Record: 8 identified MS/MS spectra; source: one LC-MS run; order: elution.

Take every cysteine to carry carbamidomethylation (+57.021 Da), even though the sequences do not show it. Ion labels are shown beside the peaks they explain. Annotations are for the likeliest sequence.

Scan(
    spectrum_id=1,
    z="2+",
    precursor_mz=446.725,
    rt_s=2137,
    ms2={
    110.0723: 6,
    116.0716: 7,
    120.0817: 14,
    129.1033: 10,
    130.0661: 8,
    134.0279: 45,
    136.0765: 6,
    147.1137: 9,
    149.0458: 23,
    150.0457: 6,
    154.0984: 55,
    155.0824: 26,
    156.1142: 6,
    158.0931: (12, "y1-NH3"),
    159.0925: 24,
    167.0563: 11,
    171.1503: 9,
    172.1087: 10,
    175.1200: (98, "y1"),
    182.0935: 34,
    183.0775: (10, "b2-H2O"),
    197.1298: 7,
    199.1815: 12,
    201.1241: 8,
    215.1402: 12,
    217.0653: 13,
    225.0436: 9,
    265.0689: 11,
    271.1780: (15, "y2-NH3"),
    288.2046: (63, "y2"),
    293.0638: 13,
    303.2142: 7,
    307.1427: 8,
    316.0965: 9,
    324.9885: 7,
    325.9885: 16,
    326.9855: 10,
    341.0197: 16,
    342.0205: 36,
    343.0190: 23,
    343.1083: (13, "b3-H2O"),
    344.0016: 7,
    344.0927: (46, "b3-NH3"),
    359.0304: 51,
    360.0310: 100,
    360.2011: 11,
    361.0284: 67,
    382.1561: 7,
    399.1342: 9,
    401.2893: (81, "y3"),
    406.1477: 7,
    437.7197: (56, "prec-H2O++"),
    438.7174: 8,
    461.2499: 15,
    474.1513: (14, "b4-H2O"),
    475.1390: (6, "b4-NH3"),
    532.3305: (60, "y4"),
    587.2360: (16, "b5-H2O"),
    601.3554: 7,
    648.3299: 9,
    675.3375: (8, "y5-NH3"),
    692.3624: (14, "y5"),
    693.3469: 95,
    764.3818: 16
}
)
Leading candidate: Q(deam)ACMLIR [99%]
Mods: deamidation on Q1 | Monoisotopic mass: 891.4306 Da | Source protein: Armadillo repeat-containing protein 6 (ARMC6, Q6NXE6) | Residues: 433-439 | Residues whose order the peaks leave open: Q1-A2

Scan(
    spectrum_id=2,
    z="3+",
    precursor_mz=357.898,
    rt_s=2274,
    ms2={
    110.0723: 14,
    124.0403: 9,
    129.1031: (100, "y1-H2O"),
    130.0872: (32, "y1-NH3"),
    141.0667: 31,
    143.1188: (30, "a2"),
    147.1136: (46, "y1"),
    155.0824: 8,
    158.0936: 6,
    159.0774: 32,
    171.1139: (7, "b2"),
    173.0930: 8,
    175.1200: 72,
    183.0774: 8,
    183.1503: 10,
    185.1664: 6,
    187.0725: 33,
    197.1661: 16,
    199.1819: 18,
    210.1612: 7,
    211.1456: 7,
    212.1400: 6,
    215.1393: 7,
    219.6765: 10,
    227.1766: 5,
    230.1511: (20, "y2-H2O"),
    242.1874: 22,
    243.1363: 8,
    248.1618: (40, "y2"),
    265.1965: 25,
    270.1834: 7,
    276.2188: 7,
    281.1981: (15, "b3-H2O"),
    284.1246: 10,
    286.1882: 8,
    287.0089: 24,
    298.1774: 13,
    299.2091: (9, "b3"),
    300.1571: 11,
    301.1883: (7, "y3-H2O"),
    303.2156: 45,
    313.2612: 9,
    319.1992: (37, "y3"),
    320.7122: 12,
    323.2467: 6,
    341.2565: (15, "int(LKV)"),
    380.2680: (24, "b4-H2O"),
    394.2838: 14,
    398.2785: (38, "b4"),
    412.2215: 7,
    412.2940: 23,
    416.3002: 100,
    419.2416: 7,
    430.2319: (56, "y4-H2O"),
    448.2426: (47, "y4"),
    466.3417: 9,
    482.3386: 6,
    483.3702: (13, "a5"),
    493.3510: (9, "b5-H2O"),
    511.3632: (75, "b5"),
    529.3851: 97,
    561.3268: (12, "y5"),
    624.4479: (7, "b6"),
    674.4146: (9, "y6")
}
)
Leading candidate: GLKVLIEATK [99%]
Mods: none | Monoisotopic mass: 1070.6699 Da | Source protein: Armadillo repeat-containing protein 6 (ARMC6, Q6NXE6) | Residues: 275-284 | Residues whose order the peaks leave open: G1-L2

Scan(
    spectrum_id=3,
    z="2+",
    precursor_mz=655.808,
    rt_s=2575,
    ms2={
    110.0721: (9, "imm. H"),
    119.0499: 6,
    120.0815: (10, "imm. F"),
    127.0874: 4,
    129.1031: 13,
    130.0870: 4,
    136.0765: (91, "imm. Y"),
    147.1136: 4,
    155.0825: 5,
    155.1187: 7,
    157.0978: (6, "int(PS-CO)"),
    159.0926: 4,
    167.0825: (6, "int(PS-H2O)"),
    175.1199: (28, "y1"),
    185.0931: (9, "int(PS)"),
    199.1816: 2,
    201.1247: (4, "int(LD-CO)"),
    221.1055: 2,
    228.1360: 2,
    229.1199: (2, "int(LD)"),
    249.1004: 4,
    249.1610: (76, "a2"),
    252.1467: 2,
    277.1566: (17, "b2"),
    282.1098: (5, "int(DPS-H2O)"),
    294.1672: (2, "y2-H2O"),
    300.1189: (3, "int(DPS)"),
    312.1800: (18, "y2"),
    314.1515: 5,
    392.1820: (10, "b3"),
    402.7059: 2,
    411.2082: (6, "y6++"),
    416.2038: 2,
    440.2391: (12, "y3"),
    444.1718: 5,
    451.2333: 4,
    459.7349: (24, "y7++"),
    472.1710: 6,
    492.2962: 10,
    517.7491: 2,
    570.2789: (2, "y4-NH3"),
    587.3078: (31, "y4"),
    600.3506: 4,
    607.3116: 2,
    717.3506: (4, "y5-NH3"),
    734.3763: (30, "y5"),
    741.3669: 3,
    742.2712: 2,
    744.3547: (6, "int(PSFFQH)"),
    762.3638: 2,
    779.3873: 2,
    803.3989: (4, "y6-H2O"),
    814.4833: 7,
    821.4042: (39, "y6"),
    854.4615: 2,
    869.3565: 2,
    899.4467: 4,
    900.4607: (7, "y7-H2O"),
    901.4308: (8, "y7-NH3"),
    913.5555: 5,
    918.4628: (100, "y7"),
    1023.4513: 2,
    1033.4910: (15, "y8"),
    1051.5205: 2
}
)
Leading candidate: YLDPSFFQHR as its M+1 isotope [85%]
Mods: none | Monoisotopic mass: 1308.6251 Da | Source protein: Transmembrane 9 superfamily member 3 (TM9SF3, Q9HD45) | Residues: 211-220 | Residues whose order the peaks leave open: Y1-L2

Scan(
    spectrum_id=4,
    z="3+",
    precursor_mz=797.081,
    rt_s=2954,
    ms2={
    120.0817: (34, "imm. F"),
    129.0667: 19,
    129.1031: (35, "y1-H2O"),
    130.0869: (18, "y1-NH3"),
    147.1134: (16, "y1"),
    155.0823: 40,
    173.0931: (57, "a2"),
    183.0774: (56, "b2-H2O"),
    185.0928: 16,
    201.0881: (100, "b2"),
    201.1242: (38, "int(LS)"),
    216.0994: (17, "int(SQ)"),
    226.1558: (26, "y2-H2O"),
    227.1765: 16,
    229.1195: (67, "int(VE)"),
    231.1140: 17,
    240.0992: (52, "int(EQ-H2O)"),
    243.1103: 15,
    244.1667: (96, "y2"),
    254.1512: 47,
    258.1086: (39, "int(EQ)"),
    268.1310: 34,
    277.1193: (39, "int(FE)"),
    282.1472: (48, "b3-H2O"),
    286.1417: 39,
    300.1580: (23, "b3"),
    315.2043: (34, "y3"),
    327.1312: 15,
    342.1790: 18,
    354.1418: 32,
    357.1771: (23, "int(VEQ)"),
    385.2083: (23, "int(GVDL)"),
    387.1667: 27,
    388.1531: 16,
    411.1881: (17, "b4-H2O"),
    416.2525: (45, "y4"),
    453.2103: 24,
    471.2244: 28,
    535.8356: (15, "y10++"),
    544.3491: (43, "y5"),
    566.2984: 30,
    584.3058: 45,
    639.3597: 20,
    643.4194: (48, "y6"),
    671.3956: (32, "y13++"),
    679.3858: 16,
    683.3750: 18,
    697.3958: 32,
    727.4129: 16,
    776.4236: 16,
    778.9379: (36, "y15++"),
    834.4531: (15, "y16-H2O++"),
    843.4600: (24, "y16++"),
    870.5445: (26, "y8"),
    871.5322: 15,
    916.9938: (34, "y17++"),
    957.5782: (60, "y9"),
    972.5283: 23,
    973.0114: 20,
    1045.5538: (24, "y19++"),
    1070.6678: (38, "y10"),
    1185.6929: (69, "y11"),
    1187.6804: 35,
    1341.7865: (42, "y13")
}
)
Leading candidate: EAVEQFESQGVDLSNIVKTAPK [99%]
Mods: none | Monoisotopic mass: 2388.2173 Da | Source protein: Armadillo repeat-containing protein 6 (ARMC6, Q6NXE6) | Residues: 57-78 | Residues whose order the peaks leave open: E1-A2, E4-Q5, S8-Q9, G10-V11, N15-I16

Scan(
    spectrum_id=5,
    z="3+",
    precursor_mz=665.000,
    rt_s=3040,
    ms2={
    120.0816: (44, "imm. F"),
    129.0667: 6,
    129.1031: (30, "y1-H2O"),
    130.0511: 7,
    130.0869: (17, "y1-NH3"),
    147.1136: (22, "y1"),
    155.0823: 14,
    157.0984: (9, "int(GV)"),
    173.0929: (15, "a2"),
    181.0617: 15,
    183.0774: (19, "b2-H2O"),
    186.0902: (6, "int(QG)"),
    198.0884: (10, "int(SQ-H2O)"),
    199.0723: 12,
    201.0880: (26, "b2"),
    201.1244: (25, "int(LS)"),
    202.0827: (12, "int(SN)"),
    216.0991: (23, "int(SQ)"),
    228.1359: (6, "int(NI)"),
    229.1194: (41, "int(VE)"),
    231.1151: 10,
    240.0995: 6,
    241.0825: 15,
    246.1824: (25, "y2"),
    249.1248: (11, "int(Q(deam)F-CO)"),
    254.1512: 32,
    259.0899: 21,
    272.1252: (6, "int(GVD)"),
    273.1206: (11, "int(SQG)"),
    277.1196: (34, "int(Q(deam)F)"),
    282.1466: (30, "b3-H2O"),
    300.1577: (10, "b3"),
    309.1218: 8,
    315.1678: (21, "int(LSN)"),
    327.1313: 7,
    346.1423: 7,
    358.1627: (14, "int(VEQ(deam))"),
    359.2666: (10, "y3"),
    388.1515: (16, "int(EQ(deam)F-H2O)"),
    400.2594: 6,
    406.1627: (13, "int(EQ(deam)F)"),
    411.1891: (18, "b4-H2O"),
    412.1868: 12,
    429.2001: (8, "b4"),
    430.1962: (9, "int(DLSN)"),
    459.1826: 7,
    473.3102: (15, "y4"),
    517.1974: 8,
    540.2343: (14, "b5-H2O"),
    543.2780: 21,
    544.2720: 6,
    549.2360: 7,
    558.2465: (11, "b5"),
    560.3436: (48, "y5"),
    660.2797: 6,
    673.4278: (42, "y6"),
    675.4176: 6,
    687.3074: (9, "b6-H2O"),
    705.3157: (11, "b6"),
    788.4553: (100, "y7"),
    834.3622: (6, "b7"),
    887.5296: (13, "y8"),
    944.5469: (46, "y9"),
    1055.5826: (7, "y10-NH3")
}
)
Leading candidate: EAVEQ(deam)FESQGVDLSNIVK [99%]
Mods: deamidation on Q5 | Monoisotopic mass: 1991.9688 Da | Source protein: Armadillo repeat-containing protein 6 (ARMC6, Q6NXE6) | Residues: 57-74 | Residues whose order the peaks leave open: E1-A2, S8-Q9

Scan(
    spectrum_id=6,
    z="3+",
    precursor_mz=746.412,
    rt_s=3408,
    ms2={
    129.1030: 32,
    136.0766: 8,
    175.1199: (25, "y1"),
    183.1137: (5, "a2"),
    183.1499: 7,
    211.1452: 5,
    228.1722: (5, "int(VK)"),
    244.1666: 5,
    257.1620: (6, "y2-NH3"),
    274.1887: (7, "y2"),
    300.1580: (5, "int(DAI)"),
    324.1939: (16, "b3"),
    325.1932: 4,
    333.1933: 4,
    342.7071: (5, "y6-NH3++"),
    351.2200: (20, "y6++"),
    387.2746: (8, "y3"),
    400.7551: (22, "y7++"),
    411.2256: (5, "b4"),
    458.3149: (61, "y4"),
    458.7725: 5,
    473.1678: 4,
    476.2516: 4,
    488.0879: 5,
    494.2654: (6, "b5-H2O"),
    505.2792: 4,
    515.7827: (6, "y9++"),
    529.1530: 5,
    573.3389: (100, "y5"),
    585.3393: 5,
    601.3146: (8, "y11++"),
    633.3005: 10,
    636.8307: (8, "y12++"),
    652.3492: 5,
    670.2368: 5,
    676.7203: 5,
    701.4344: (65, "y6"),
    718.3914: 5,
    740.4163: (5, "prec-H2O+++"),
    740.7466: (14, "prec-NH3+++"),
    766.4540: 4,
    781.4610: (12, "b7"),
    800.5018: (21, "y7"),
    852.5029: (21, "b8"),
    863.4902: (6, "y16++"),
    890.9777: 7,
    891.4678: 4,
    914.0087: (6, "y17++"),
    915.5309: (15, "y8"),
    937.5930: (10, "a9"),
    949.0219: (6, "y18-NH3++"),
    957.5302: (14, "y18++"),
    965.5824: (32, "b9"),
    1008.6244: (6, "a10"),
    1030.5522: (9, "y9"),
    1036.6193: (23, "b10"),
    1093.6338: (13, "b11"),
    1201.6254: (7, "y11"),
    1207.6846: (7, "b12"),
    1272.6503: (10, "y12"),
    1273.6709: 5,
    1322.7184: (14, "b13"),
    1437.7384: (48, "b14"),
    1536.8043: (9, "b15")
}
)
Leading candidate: (pyro)-QVLSTLRAIAGNDDVKDAIVR [90%]
Mods: cyclisation to pyroglutamate on the N-terminus | Monoisotopic mass: 2236.2175 Da | Source protein: Armadillo repeat-containing protein 6 (ARMC6, Q6NXE6) | Residues: 346-366 | Residues whose order the peaks leave open: Q1-L3, L6-R7

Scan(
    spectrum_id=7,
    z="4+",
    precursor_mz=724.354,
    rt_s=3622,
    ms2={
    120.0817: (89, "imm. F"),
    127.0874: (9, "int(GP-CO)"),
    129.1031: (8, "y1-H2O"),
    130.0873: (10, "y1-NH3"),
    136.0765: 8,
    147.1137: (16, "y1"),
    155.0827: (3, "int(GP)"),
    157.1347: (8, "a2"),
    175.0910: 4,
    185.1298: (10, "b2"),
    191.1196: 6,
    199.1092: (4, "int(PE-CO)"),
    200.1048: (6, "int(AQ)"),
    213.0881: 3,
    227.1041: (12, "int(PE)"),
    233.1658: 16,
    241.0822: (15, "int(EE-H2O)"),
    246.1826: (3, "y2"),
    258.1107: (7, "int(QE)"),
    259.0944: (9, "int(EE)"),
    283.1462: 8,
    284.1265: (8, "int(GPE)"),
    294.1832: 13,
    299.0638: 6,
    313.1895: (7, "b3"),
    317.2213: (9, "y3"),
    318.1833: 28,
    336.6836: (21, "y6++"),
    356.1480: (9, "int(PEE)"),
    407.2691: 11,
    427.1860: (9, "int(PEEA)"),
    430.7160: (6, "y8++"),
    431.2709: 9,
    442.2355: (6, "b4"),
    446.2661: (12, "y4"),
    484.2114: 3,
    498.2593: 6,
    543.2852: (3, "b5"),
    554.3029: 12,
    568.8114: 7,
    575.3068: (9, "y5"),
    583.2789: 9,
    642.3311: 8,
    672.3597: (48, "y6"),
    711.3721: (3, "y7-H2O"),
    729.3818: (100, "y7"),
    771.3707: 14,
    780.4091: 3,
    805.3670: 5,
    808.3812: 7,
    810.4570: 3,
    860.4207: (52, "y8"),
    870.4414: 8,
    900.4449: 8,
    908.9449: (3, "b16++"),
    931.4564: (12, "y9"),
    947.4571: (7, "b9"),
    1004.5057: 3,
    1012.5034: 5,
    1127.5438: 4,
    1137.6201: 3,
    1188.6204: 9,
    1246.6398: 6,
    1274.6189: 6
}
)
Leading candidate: IAQETFDAAVRENIEEFAMGPEEAVK [99%]
Mods: none | Monoisotopic mass: 2893.3804 Da | Source protein: Armadillo repeat-containing protein 6 (ARMC6, Q6NXE6) | Residues: 31-56 | Residues whose order the peaks leave open: I1-A2, F6-A9, V10-E16

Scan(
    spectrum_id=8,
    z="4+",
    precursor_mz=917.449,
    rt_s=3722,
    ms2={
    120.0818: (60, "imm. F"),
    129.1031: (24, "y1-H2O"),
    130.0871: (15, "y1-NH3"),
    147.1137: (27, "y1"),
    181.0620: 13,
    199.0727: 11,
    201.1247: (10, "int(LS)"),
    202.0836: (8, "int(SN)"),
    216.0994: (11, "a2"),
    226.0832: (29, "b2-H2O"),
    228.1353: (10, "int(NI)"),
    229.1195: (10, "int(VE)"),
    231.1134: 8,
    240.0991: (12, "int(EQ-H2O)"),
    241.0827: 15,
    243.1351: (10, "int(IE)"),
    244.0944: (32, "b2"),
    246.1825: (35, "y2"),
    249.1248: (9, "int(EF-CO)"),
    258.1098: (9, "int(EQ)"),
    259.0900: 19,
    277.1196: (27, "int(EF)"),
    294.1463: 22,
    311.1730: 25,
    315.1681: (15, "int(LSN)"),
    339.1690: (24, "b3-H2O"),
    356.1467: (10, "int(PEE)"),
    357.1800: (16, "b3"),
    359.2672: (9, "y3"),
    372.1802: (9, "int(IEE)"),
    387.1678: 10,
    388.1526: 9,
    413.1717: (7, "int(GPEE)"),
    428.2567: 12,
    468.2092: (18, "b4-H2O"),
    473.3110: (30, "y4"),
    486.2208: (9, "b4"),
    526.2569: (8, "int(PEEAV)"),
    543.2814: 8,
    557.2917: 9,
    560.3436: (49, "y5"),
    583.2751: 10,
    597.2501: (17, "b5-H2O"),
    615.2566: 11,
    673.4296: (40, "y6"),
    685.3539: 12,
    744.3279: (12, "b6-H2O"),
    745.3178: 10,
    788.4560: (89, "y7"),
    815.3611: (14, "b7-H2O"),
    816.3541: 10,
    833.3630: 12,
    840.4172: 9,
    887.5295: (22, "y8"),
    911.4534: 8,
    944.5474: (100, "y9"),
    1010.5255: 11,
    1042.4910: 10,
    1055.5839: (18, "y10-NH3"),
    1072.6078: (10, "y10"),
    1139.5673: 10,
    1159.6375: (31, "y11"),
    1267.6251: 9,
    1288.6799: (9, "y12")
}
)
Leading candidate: ENIEEFAMGPEEAVKEAVEQFESQGVDLSNIVK as its M+1 isotope [90%]
Mods: none | Monoisotopic mass: 3664.7454 Da | Source protein: Armadillo repeat-containing protein 6 (ARMC6, Q6NXE6) | Residues: 42-74 | Residues whose order the peaks leave open: E1-N2, E5-F21

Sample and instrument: The specimen is from Homo sapiens. Proteins were cut into peptides with trypsin. Fragmentation type: HCD.